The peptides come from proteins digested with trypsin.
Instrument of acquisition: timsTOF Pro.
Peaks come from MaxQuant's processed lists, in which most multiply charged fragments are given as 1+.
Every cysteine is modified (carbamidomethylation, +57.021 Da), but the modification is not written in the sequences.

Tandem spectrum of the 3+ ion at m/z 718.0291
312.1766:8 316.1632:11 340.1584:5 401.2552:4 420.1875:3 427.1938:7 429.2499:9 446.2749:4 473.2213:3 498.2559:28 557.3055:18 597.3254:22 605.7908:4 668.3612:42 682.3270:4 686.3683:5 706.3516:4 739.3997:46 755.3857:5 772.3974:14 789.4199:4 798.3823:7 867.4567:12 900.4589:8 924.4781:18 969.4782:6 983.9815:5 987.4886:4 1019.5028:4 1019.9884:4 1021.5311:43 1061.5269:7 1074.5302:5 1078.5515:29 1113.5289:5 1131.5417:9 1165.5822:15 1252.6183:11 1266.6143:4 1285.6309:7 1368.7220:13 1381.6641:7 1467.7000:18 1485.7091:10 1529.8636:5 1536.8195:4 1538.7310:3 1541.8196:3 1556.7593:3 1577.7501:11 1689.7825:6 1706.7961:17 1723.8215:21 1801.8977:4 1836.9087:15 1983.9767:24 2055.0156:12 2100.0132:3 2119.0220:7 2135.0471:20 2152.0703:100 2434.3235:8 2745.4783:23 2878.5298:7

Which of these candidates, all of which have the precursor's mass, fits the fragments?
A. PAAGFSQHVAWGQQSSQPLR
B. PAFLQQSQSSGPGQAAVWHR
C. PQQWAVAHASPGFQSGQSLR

PAFLQQSQSSGPGQAAVWHR, option B. Matched ions (b and y): 2 for A, 25 for B and 1 for C.

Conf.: 99%
Labelled peaks:
| m/z | ion |
|---|---|
| 2152.0703 | prec |
| 739.3997 | y6 |
| 1021.5311 | y9 |
| 668.3612 | y5 |
| 1078.5515 | y10 |
| 498.2559 | y3 |
| 1983.9767 | y18 |
| 597.3254 | y4 |
| 1723.8215 | y16 |
| 924.4781 | y8 |
| 1467.7000 | y14 |
| 557.3055 | b5 |
| 1706.7961 | y16-NH3 |
| 1165.5822 | y11 |
| 1836.9087 | y17 |
| 772.3974 | b7 |
| 2055.0156 | y19 |
| 867.4567 | y7 |
| 1252.6183 | y12 |
| 316.1632 | b3 |
| 1577.7501 | y15-H2O |
| 429.2499 | b4 |
| 1131.5417 | b11 |
| 312.1766 | y2 |
| 900.4589 | b8 |
| 1061.5269 | y10-NH3 |
| 798.3823 | y15^2 |
| 969.4782 | b9-H2O |
| 1113.5289 | b11-H2O |
| 340.1584 | internal-GPGQ |
| 1074.5302 | b10 |
| 983.9815 | y18-NH3^2 |
| 1019.5028 | y19-NH3^2 |
| 987.4886 | b9 |
| 401.2552 | a4 |
| 682.3270 | y13-NH3^2 |
| 1538.7310 | b16-NH3 |